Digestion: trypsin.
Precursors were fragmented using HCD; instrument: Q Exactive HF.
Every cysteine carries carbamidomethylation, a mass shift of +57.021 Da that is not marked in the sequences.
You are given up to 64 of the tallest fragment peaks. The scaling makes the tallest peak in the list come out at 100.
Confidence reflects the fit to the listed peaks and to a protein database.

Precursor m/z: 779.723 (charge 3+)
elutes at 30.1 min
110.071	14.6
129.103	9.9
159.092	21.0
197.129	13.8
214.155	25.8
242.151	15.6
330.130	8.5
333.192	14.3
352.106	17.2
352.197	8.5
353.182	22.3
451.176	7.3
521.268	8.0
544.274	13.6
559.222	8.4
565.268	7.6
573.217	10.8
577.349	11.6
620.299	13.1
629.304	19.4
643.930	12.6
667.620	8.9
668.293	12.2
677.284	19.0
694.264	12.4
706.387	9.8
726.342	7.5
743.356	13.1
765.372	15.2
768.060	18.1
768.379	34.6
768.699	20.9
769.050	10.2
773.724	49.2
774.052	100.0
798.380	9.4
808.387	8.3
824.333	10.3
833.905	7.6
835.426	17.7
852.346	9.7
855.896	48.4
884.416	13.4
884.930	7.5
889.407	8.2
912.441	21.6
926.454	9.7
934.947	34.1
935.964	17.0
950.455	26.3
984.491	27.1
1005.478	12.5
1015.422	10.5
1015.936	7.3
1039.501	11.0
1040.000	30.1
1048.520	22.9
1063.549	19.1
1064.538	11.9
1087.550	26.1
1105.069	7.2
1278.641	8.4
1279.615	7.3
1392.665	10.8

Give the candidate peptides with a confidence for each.
#1 QLQVTTHHNSQLDEEAFALR, probability 0.99

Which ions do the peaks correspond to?
H immonium 110.071, a2+ 214.155, b2+ 242.151, int. EEA 330.130, b3-H2O+ 352.197, b3-NH3+ 353.182, b9-H2O++ 521.268, b10-NH3++ 565.268, y5+ 577.349, b11-NH3++ 629.304, y6+ 706.387, b13-NH3++ 743.356, y13++ 765.372, parent-H2O+++ 773.724, parent-NH3+++ 774.052, y14++ 833.905, y7+ 835.426, y15++ 884.416, y16++ 934.947, y8+ 950.455, y17++ 984.491, y18-H2O++ 1039.501, y18-NH3++ 1040.000, y18++ 1048.520, y9+ 1063.549, y19++ 1105.069, y11+ 1278.641, y12+ 1392.665

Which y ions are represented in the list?
y5, y6, y7, y8, y9, y11, y12, y13, y14, y15, y16, y17, y18 and y19.

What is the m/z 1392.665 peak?
mz=1392.665; ion=y12+; description=the last 12 residues (NSQLDEEAFALR), charge 1+

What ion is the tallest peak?
Identity of m/z 774.052: parent-NH3+++ - the whole peptide after loss of ammonia.